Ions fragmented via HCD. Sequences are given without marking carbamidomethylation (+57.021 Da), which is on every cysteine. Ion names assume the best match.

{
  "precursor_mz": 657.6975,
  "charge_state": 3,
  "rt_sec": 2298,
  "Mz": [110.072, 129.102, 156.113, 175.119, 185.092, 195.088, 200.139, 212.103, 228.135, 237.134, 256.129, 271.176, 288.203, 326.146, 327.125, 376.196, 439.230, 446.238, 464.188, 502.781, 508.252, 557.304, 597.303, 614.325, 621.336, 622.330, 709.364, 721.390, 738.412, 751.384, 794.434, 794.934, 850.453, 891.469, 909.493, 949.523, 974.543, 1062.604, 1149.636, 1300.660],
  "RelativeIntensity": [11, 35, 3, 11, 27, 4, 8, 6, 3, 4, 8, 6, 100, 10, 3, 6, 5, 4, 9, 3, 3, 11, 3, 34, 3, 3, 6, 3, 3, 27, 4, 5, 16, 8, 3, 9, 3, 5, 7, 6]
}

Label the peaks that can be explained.
y1 +R at 175.12, y2 +L at 288.20, y5 +PGD at 557.30, y6 +G at 614.33, y7 +H at 751.38, y7 2+ at 376.20, y8 +V at 850.45, y9 +V at 949.52, y10 +L at 1062.60, y11 +S at 1149.64, y15 2+ at 794.43, b2 +[+42.0106]-AA at 185.09, b3 +A at 256.13, b7 at 709.36, y2-NH3 at 271.18, y6-NH3 at 597.30, b9-H2O at 891.47, b9-H2O 2+ at 446.24, b10-H2O 2+ at 502.78, a3 at 228.14, int(HG) at 195.09, int(AK) at 200.14, int(PN) at 212.10, int(VH) at 237.13, int(PNN) at 326.15, int(PNNL) at 439.23, imm. H at 110.07, y15 2+ iso1 at 794.93

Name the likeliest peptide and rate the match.
[+42.0106]-AAAKPNNLSLVVHGPGDLR (0.99)